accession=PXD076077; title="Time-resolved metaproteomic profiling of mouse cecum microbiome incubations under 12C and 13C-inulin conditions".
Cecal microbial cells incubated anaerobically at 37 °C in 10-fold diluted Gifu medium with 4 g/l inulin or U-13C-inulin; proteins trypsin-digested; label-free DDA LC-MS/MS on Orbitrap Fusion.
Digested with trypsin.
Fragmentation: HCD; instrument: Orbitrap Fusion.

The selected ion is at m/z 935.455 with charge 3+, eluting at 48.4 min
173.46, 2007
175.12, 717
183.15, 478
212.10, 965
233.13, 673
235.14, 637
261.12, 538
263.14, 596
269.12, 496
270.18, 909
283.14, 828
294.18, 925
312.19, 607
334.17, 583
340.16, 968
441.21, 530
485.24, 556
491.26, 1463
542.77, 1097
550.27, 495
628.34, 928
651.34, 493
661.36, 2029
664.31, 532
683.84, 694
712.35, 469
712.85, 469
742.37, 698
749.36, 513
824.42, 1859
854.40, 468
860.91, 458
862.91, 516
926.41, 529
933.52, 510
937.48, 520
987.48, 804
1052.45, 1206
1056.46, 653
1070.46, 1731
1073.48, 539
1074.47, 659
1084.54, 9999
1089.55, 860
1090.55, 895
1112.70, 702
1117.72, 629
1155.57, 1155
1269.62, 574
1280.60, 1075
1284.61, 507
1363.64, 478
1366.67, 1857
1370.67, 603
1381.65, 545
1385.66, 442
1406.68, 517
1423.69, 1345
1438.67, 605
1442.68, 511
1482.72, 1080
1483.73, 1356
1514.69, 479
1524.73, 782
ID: ANQVHNFDGSPLTGPNAPYYGISTQR
Probability correct: 99%
Modified residues: none
Calculated mass: 2803.3314 Da
Explained intensity: 67%
Observed mass: 2803.343 Da
Residues whose order the peaks leave open: A1-H5, F7-D8, G9-S10, P11-L12, G21-I22, S23-Q25
Fragment assignments:
175.12	y1
491.26	y4
661.36	y6
824.42	y7
987.48	y8
1084.54	y9
542.77	y9²⁺
1155.57	y10
1269.62	y11
1366.67	y12
683.84	y12²⁺
1423.69	y13
712.35	y13²⁺
1524.73	y14
550.27	b5
664.31	b6
926.41	b8
1070.46	b10
1280.60	b12
1381.65	b13
1438.67	b14
860.91	b17²⁺
485.24	y8-H2O²⁺
1406.68	y13-NH3
1052.45	b10-H2O
1363.64	b13-H2O
212.10	internal PN
233.13	internal PY-CO
261.12	internal PY
269.12	internal GPN
283.14	internal PNA
294.18	internal PLT-H2O
312.19	internal PLT
334.17	internal YGI
340.16	internal GPNA
712.85	y13²⁺+i